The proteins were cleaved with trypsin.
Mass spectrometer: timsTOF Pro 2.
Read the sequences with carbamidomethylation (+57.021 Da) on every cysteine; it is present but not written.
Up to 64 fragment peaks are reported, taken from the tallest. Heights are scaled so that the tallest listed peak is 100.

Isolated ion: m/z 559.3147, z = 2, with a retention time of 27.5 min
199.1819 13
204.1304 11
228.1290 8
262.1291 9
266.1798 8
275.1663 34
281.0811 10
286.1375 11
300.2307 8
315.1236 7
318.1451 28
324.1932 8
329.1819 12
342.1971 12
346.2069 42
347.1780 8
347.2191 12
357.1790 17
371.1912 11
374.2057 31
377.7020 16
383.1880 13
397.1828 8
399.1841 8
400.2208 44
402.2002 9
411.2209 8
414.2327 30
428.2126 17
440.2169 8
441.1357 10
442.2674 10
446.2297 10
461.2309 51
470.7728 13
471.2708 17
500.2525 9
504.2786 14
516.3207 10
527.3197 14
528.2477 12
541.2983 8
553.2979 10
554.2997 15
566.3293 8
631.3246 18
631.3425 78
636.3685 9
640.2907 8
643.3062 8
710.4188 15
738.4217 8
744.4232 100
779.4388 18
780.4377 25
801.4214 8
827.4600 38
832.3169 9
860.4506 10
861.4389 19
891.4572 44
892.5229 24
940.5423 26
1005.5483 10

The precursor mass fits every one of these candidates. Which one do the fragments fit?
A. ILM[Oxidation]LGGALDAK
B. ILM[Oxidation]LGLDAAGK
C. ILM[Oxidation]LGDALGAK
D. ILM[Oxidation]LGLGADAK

Option: B; peptide: ILM[Oxidation]LGLDAAGK.

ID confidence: 99%
Peak identities: 204.1304 y2, 275.1663 y3, 346.2069 y4, 461.2309 y5, 631.3425 y7, 744.4232 y8, 891.4572 y9, 446.2297 y9++, 374.2057 b3, 329.1819 y4-NH3, 827.4600 y9-CH4SO, 414.2327 y9-CH4SO++, 940.5423 y10-CH4SO, 199.1819 a2, 286.1375 internal GLD, 318.1451 internal M[Oxidation]LG, 371.1912 internal LDAA